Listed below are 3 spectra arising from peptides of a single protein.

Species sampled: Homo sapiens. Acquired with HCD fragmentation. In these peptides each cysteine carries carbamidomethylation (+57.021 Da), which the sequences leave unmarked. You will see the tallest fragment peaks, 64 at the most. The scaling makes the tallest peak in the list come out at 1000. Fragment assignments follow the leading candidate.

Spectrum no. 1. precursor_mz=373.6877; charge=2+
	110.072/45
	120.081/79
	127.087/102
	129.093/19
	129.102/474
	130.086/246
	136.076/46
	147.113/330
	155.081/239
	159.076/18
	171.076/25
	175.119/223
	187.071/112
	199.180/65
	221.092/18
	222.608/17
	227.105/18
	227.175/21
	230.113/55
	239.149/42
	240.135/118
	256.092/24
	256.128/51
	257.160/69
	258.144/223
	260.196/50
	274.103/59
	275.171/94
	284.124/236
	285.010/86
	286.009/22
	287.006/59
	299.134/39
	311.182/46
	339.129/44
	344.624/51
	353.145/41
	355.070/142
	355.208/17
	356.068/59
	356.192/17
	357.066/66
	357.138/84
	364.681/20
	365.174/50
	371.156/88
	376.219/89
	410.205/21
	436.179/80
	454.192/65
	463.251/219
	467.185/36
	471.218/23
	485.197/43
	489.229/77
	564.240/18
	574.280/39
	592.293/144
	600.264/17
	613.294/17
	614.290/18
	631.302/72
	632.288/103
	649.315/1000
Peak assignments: a2 at 127.09 | y1-H2O at 129.10 | y1-NH3 at 130.09 | y1 at 147.11 | b2 at 155.08 | internal GE-CO at 159.08 | internal GE at 187.07 | internal TQ at 230.11 | internal GES-H2O at 256.09 | a3 at 256.13 | y2-H2O at 257.16 | y2-NH3 at 258.14 | internal GES at 274.10 | y2 at 275.17 | b3 at 284.12 | b4-H2O at 353.15 | parent-H2O++ at 364.68 | parent-NH3++ at 365.17 | b4 at 371.16 | y3 at 376.22 | b5-H2O at 454.19 | y4 at 463.25 | y5-H2O at 574.28 | y5 at 592.29 | b6 at 600.26 | y6-H2O at 631.30 | y6-NH3 at 632.29 | y6 at 649.32
Assignment: PGESTQK, 99%

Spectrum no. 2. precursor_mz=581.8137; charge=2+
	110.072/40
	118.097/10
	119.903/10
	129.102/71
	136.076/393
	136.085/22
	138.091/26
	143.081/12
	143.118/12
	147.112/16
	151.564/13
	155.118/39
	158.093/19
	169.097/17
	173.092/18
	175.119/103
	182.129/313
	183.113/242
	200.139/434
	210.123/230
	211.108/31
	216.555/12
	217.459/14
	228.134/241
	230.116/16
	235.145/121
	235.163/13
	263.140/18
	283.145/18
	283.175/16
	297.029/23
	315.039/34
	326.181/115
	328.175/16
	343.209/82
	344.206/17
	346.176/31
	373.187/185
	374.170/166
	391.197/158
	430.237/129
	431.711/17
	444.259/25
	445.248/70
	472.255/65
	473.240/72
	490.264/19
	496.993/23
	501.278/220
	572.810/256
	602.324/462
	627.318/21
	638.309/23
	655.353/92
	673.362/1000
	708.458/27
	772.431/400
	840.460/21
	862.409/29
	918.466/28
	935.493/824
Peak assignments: imm. Y at 136.08 | y1-NH3 at 158.09 | internal PA at 169.10 | internal AT at 173.09 | y1 at 175.12 | a2 at 200.14 | b2-H2O at 210.12 | b2-NH3 at 211.11 | b2 at 228.13 | internal VY-CO at 235.15 | internal VY at 263.14 | y3-NH3 at 326.18 | y3 at 343.21 | b3-H2O at 373.19 | b3-NH3 at 374.17 | b3 at 391.20 | y4 at 430.24 | b4-H2O at 472.26 | b4-NH3 at 473.24 | b4 at 490.26 | y5 at 501.28 | parent-H2O++ at 572.81 | y6 at 602.32 | y7-H2O at 655.35 | y7 at 673.36 | y8 at 772.43 | y9-NH3 at 918.47 | y9 at 935.49
Assignment: QVYVATASPAR, 99%

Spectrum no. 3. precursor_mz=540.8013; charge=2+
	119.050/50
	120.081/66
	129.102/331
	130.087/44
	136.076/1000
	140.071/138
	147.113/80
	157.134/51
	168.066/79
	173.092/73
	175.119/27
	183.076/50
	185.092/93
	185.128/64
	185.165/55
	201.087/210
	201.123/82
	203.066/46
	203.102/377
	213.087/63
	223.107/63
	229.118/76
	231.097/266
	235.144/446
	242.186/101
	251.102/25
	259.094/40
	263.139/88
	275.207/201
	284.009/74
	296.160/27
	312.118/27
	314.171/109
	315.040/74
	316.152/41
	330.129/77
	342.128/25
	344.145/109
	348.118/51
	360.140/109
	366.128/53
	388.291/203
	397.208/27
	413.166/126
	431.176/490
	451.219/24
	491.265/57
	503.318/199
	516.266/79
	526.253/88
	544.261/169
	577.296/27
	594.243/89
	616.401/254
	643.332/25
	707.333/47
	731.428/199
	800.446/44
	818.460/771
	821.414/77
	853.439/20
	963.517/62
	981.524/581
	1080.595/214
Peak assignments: y1-H2O at 129.10 | y1-NH3 at 130.09 | imm. Y at 136.08 | y1 at 147.11 | internal DI-CO at 201.12 | internal SD at 203.07 | internal YS-CO at 223.11 | internal DI at 229.12 | a2 at 235.14 | internal LK at 242.19 | internal YS at 251.10 | b2 at 263.14 | y2 at 275.21 | internal SDI at 316.15 | internal DID at 344.15 | internal YSD-H2O at 348.12 | internal YSD at 366.13 | y3 at 388.29 | internal SDID at 431.18 | y8++ at 491.27 | y4 at 503.32 | y5 at 616.40 | y6 at 731.43 | y7-H2O at 800.45 | y7 at 818.46 | y8-H2O at 963.52 | y8 at 981.52 | parent at 1080.60
Assignment: VYSDIDLKK, 99%

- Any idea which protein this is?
  Omega-amidase NIT2 (NIT2, Q9NQR4).

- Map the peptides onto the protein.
  PGESTQK (62-68), QVYVATASPAR (200-210), VYSDIDLKK (242-250).

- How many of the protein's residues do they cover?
  Residues covered: 27; residues in the protein: 276; coverage: 10%.